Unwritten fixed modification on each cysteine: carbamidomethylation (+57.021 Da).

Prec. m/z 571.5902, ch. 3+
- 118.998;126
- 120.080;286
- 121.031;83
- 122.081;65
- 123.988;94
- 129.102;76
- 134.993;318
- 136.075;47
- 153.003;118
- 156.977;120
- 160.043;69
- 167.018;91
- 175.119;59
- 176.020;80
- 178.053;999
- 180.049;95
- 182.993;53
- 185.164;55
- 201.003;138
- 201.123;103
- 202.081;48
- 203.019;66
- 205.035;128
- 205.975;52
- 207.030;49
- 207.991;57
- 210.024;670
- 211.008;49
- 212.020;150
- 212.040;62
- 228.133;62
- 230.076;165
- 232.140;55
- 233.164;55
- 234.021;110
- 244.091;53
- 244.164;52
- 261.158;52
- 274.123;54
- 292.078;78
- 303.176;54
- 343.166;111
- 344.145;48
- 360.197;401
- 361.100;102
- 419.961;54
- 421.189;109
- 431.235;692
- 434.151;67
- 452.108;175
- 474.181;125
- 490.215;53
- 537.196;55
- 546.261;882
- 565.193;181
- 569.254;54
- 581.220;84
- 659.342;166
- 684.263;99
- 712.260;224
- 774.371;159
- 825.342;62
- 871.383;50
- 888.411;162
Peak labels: 175.119 -> y1, 232.140 -> y2, 303.176 -> y3, 360.197 -> y4, 431.235 -> y5, 546.261 -> y6, 659.342 -> y7, 774.371 -> y8, 888.411 -> y9, 292.078 -> b2, 452.108 -> b3, 565.193 -> b4, 712.260 -> b5, 825.342 -> b6, 871.383 -> y9-NH3, 537.196 -> a4, 684.263 -> a5, 202.081 -> int(ND-CO), 228.133 -> int(IN), 230.076 -> int(ND), 233.164 -> int(LF-CO), 244.091 -> int(DAG), 261.158 -> int(LF), 274.123 -> int(CL), 344.145 -> int(DLD), 421.189 -> int(CLF), 434.151 -> int(CCL), 581.220 -> int(CCLF), 120.080 -> Imm-F
ID: MCCLFINDLDAGAGR - secure, 99%
Molecular formula: C70H113N21O23S3 | Mass error: +0.4 ppm | Intensity explained: 50% | Backbone bonds with an ion: 13 of 14 | Order not fixed by the main ion series: M1-C2

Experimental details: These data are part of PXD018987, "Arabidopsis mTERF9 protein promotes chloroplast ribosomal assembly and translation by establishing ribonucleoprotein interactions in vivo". The analysed material came from Arabidopsis thaliana. Cleaved with trypsin. The peptides were measured on Q Exactive.